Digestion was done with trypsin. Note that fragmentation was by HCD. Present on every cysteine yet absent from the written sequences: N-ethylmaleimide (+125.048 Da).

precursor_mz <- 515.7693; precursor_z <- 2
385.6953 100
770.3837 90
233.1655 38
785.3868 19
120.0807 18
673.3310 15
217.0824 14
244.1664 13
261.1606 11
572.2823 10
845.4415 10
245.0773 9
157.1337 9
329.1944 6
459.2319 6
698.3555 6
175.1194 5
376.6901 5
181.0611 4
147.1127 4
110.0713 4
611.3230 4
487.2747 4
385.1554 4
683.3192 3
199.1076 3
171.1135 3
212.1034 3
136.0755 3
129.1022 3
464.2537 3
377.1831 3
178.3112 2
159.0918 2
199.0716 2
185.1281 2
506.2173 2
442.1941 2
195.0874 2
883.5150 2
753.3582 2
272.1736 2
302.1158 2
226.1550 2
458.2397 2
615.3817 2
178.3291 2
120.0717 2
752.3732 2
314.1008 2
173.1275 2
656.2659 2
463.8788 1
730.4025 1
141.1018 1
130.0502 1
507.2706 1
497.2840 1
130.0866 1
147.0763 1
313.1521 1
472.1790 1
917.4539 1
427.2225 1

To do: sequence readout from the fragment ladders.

From precursor m/z 515.7693 and charge 2+, the neutral mass comes to 1029.524 Da.

The y ladder begins at 19.018 (water plus a proton) and is read from the C-terminus:
y1 175.1194: +156.1016 = R
y2 272.1736: +97.0542 = P
y3 329.1944: +57.0208 = G
y4 458.2397: +129.0453 = E
y5 572.2823: +114.0426 = N
y6 673.3310: +101.0487 = T
y7 770.3837: +97.0527 = P
y8 917.4539: +147.0702 = F
Remaining mass between the last y ion and MH+: 113.08 = L/I

The matching peptide is LFPTNEGPR; 1029.524 Da is its calculated mass. The masses do not tell L from I, so that choice is not read from the ladders.

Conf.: very strong, 99%
Peak identities: 175.12 is y1 | 272.17 is y2 | 329.19 is y3 | 458.24 is y4 | 572.28 is y5 | 673.33 is y6 | 770.38 is y7 | 385.70 is y7++ | 917.45 is y8 | 459.23 is y8++ | 261.16 is b2 | 752.37 is y7-H2O | 753.36 is y7-NH3 | 376.69 is y7-H2O++ | 377.18 is y7-NH3++ | 233.17 is a2 | 171.11 is int. PT-CO | 199.11 is int. PT | 313.15 is int. PTN | 442.19 is int. PTNE | 120.08 is F immonium